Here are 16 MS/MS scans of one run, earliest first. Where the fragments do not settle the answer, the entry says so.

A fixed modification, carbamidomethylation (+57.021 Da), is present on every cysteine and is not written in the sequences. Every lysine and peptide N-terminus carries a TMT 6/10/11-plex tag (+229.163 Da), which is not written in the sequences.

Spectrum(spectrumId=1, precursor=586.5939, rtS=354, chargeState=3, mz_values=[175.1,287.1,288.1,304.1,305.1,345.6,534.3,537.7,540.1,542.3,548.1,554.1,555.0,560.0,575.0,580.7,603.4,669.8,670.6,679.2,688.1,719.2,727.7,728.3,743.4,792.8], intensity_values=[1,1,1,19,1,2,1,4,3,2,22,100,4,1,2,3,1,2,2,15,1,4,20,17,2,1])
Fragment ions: precursor-H3PO4 3+ (554.1), b10 2+ (727.7), y2 (304.1), b10-H3PO4 2+ (679.2), precursor-H2O 3+ (580.7)
Candidate peptides: {"RS(+79.97)PSSEDDRDER": "90%", "RSPSS(+79.97)EDDRDER": "5%"}

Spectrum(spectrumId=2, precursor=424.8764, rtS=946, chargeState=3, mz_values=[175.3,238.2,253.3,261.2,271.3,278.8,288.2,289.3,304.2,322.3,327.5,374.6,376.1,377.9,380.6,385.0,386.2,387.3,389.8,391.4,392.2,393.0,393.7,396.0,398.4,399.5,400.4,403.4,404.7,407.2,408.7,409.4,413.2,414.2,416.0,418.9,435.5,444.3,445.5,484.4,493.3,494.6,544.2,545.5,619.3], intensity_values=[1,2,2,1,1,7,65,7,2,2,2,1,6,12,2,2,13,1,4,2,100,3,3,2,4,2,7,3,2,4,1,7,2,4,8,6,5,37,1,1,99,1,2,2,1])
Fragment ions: precursor-H3PO4 3+ (392.2), b6 2+ (493.3), y2 (288.2), y7 2+ or b6-H3PO4 2+ (444.3), b1 (386.2), b3-H3PO4 2+ (278.8), y6 2+ (393.7), y3 (403.4), b1 13C (387.3)
Candidate peptides: {"RTS(+79.97)SEDLR": "80%", "RT(+79.97)SSEDLR": "15%"}

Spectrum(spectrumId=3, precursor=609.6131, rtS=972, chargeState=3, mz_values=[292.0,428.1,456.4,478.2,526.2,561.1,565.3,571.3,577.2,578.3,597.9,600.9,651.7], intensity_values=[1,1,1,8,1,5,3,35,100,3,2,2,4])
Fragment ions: precursor-H3PO4 3+ (577.2), b13 2+ (651.7), y5-H3PO4 (565.3)
Candidate peptides: {"GTLGSSGSSGGSHPSS(+79.97)R": "25%", "GTLGSSGSSGGSHPS(+79.97)SR": "20%"}

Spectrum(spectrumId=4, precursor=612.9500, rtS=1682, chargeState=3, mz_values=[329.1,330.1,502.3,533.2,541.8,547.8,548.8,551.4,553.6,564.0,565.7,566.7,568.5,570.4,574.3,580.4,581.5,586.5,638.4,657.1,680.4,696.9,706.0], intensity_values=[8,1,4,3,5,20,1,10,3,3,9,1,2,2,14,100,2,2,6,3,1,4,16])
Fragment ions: precursor-H3PO4 3+ (580.4), b11-H3PO4 2+ (706.0), y10 2+ (551.4), y3 (329.1), b4-H3PO4 (638.4), y10-H3PO4 2+ (502.3)
Candidate peptides: {"THTS(+79.97)PPRAPSS(+79.97)PGR": "60%", "T(+79.97)HTSPPRAPSS(+79.97)PGR": "15%", "THT(+79.97)SPPRAPSS(+79.97)PGR": "5%"}

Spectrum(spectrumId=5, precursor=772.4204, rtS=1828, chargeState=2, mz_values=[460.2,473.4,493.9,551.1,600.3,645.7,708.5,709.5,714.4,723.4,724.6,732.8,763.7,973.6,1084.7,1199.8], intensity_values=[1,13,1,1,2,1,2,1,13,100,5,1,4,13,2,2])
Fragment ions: precursor-H3PO4 2+ (723.4), b5-H3PO4 (973.6), y2 (473.4), precursor-H2O 2+ (763.7), y6 2+ (600.3), b2 (460.2)
Candidate peptides: {"DDKSS(+79.97)PK": "85%", "DDKS(+79.97)SPK": "10%"}

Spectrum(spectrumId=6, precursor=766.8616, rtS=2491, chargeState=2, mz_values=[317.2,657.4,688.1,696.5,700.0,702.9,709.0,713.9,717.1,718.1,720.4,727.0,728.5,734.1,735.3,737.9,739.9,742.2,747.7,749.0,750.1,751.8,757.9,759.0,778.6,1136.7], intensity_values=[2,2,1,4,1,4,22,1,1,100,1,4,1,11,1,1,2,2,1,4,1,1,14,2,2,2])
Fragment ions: precursor-H3PO4 2+ (718.1), precursor-H2O 2+ (757.9), y12 (1136.7), y8 (778.6), b5-H3PO4 (657.4)
Candidate peptides: {"S(+79.97)PSSSTGSIASSR": "20%", "SPSSS(+79.97)TGSIASSR": "10%", "SPS(+79.97)SSTGSIASSR": "10%", "SPSS(+79.97)STGSIASSR": "10%"}

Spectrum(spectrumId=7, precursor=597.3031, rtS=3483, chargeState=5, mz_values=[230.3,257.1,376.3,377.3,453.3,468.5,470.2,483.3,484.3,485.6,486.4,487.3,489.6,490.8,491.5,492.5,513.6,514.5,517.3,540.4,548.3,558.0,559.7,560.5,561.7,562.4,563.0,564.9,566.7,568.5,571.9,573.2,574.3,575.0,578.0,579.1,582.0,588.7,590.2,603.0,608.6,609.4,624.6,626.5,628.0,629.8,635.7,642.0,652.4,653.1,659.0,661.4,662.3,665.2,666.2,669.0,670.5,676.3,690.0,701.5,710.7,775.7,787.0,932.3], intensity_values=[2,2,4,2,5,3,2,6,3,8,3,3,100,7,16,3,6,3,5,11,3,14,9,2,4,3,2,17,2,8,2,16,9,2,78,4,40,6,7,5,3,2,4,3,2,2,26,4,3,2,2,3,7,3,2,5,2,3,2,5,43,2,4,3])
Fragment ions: precursor-H3PO4 5+ (578.0), b10-H3PO4 2+ or y13-H3PO4 3+ (710.7), y11 3+ (635.7), b7-H3PO4 2+ (491.5), b7 2+ or b3-H2O (540.4), y1 (376.3), y3 (626.5)
Candidate peptides: {"QEATPRS(+79.97)PCT(+79.97)PKEQQLHK": "80%", "QEAT(+79.97)PRSPCT(+79.97)PKEQQLHK": "15%"}

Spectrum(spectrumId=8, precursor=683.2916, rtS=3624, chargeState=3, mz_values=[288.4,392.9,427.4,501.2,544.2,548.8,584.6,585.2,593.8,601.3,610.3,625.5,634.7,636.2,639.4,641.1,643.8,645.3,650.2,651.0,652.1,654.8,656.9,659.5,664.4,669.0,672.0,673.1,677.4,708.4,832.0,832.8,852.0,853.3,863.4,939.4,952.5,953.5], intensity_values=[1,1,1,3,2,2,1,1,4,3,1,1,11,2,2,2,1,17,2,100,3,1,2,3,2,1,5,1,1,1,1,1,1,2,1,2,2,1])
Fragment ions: precursor-H3PO4 3+ (651.0), y7-H3PO4 (645.3), y5-H3PO4 (501.2), y12 2+ (650.2)
Candidate peptides: {"EQMMNHSMSSGSGS(+79.97)LR": "30%", "EQMMNHSMSSGS(+79.97)GSLR": "25%", "EQMMNHSMSS(+79.97)GSGSLR": "15%", "EQMMNHSMS(+79.97)SGSGSLR": "10%"}

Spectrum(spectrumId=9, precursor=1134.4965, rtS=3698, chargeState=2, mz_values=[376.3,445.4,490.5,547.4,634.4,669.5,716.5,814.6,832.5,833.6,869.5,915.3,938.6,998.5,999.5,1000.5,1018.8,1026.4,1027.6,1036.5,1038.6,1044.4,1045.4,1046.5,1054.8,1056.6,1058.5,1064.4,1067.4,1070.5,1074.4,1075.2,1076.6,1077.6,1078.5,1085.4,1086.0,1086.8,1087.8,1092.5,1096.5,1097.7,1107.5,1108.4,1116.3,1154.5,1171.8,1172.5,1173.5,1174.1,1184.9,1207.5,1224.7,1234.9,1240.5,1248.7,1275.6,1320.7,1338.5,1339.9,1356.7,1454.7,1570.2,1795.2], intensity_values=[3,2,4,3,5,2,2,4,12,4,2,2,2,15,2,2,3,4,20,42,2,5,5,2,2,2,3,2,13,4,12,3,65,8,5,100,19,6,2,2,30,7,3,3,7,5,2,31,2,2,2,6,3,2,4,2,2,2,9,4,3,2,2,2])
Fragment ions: precursor-H3PO4 2+ (1085.4), b8 (1172.5), y9 (1096.5), b7-NH3 (1027.6), y9-H3PO4 (998.5), y7 (832.5), b8-H3PO4 (1074.4), b10-H3PO4 (1338.5), y9 13C (1097.7), b7 (1044.4), y5 (634.4), b8-H2O (1154.5), b7-H2O (1026.4), y7 13C (833.6), y3 (490.5), y12-H3PO4 (1356.7), y10 (1224.7), b8-H3PO4 13C (1075.2), y4 (547.4), y1 (376.3), y12 (1454.7), b8 13C (1173.5), b5-H3PO4 (716.5), b2 (445.4), b6 (915.3)
Candidate peptides: {"SQS(+79.97)SDTEQPS(+79.97)PTSGGGK": "45%", "SQSS(+79.97)DTEQPS(+79.97)PTSGGGK": "40%", "S(+79.97)QSSDTEQPS(+79.97)PTSGGGK": "10%"}

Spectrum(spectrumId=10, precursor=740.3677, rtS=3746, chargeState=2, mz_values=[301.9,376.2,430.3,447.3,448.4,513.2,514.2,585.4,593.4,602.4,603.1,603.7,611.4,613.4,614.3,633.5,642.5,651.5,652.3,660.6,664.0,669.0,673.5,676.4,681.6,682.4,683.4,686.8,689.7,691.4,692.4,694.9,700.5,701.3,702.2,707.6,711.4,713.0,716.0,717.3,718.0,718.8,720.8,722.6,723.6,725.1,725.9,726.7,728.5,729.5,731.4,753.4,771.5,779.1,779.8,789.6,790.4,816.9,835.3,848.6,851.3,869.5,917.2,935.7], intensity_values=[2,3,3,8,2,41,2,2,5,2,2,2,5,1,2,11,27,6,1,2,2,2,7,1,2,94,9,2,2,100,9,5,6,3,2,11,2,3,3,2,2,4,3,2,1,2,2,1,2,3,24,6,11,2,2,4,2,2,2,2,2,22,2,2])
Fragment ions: precursor-H3PO4 2+ (691.4), b3-H3PO4 (513.2), precursor-H2O 2+ (731.4), y6 (869.5), y6-H3PO4 (771.5), y2 (447.3), b3 (611.4), b3-H2O (593.4), b3-H3PO4 13C (514.2), y3 (614.3), y2 13C (448.4)
Candidate peptides: {"TVT(+79.97)PASS(+79.97)AK": "60%", "TVT(+79.97)PAS(+79.97)SAK": "15%", "T(+79.97)VTPASS(+79.97)AK": "15%"}

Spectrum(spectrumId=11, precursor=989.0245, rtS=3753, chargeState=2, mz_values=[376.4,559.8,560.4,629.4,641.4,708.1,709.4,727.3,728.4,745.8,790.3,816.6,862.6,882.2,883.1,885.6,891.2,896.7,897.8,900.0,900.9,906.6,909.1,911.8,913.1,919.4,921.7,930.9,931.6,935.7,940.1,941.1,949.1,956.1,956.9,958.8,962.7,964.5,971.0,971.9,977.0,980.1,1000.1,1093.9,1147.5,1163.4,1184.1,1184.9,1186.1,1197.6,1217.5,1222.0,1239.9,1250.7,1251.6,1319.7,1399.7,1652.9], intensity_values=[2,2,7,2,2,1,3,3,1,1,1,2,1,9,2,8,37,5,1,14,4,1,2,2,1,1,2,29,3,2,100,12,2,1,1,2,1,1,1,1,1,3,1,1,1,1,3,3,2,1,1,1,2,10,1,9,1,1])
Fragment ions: precursor-H3PO4 2+ (940.1), b8 (1250.7), b9-H3PO4 (1319.7), b5-H3PO4 (885.6), y3 (560.4), y7-H3PO4 (896.7), precursor-H2O 2+ (980.1), y4 (727.3), y4-H3PO4 (629.4), y7-H3PO4 13C (897.8), b8 13C (1251.6)
Candidate peptides: {"AGTKS(+79.97)PAVS(+79.97)PSK": "98%"}

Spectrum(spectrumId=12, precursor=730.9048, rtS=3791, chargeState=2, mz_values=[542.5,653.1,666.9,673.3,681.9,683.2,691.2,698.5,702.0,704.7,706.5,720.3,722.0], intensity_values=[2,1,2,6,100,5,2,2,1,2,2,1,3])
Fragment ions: precursor-H3PO4 2+ (681.9), precursor-H2O 2+ (722.0)
Candidate peptides: {"RSS(+79.97)FLNAK": "30%", "RS(+79.97)SFLNAK": "30%"}

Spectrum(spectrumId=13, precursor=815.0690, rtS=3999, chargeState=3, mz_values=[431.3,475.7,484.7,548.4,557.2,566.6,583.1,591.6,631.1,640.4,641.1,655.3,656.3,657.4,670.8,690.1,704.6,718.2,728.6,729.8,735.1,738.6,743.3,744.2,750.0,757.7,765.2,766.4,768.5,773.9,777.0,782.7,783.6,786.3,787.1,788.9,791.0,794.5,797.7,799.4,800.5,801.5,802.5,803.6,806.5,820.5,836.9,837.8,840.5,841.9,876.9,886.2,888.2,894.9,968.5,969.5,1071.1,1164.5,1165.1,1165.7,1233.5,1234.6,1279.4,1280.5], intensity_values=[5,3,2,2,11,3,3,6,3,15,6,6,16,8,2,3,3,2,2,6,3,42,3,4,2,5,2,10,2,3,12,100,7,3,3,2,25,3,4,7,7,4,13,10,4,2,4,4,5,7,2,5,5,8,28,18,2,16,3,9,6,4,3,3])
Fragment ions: precursor-H3PO4 3+ (782.7), y13 2+ (738.6), b7 (968.5), b7 13C (969.5), y5 (656.3), b9 (1164.5), y11 2+ (640.4), y14 2+ (802.5), y10 2+ (557.2), y5 13C (657.4), b10-H3PO4 (1233.5), b4 (655.3), y3 (431.3), b6 (840.5), b10-H3PO4 13C (1234.6), y6 (743.3), y12-H3PO4 (1280.5), y11 (1279.4)
Candidate peptides: {"LSPQGQQPVS(+79.97)PQSGSPQQQR": "75%", "LSPQGQQPVSPQS(+79.97)GSPQQQR": "20%"}

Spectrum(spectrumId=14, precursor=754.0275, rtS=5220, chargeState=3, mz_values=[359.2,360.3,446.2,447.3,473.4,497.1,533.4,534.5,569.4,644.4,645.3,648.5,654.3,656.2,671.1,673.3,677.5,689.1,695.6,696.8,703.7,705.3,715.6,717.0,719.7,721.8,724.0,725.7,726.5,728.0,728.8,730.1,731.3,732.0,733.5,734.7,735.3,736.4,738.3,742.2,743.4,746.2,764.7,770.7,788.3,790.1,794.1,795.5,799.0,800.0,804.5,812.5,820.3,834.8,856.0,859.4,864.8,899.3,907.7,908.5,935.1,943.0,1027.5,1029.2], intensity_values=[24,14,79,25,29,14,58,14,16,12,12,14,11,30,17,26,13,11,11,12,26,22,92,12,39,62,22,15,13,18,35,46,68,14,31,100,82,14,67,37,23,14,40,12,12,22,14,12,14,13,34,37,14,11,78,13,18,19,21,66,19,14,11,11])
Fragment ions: b12-H3PO4 2+ (715.6), y4 (446.2), precursor-H3PO4 3+ (721.8), y5 (533.4), b12 2+ (764.7), b5 (812.5), b11 2+ (728.8), y8 (804.5), y7 (733.5), y4 13C (447.3), y3 (359.2), b14 2+ (864.8), y5 13C (534.5), b13-H2O 2+ (799.0), b7 (1027.5)
Candidate peptides: {"QSS(+79.97)VTSQSQDVASLSSPSR": "55%", "QS(+79.97)SVTSQSQDVASLSSPSR": "40%"}

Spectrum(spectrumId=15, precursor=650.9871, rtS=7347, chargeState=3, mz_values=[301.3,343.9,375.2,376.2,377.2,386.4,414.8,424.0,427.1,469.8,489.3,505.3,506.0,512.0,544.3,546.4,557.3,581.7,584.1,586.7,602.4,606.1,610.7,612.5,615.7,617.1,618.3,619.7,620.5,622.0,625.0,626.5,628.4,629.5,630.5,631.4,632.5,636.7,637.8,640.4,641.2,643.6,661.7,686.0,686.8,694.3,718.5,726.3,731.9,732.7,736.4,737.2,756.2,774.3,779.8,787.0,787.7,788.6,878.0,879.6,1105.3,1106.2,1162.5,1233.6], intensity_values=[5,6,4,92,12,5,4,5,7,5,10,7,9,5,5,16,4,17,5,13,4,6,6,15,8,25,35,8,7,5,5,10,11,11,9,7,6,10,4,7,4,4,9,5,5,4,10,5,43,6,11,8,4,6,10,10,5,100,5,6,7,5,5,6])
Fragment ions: b13 2+ (788.6), y1 (376.2), b12 2+ (731.9), precursor-H3PO4 3+ (618.3), b9 2+ (617.1), b8 2+ (581.7), y3 (546.4), y1 13C (377.2), b4-H3PO4 (628.4), b10-H2O 2+ (636.7), y5 (718.5), y2 (489.3), b7 (1105.3), y8 2+ (505.3), b9 (1233.6), b8 (1162.5), b7 13C (1106.2), y7 2+ (424.0), b4 (726.3)
Candidate peptides: {"SS(+79.97)LEDTYGAGDGLK": "65%", "S(+79.97)SLEDTYGAGDGLK": "20%"}

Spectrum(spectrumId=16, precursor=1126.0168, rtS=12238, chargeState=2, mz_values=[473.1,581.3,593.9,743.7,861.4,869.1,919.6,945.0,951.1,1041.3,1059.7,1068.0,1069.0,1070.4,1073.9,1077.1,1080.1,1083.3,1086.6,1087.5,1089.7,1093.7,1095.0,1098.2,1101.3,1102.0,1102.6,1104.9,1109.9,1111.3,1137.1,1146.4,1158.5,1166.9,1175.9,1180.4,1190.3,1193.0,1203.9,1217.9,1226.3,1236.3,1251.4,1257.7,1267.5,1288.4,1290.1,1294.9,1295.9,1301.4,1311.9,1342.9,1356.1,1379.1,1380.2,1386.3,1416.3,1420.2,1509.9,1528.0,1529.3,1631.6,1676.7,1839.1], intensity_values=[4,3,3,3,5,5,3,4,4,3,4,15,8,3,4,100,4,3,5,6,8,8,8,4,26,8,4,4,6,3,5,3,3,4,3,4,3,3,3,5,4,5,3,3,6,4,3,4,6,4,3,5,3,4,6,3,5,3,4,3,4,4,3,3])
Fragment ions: precursor-H3PO4 2+ (1077.1), y9 (1093.7), b10-H3PO4 (1294.9), b8 (1158.5)
Candidate peptides: {"S(+79.97)QSLTNAFSFSESSFFR": "25%", "SQS(+79.97)LTNAFSFSESSFFR": "15%", "SQSLT(+79.97)NAFSFSESSFFR": "15%"}

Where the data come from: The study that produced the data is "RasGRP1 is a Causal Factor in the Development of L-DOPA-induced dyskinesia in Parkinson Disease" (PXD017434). The sample derives from Mus musculus. Experimental condition: material: striatum; treatment: L-DOPA; extract: phosphopeptide enrichment (Fe-NTA). Enzymatic digestion was performed using trypsin. Mass spectrometer Orbitrap Fusion, fragmentation CID. Fragment m/z values are accurate only to about 0.5.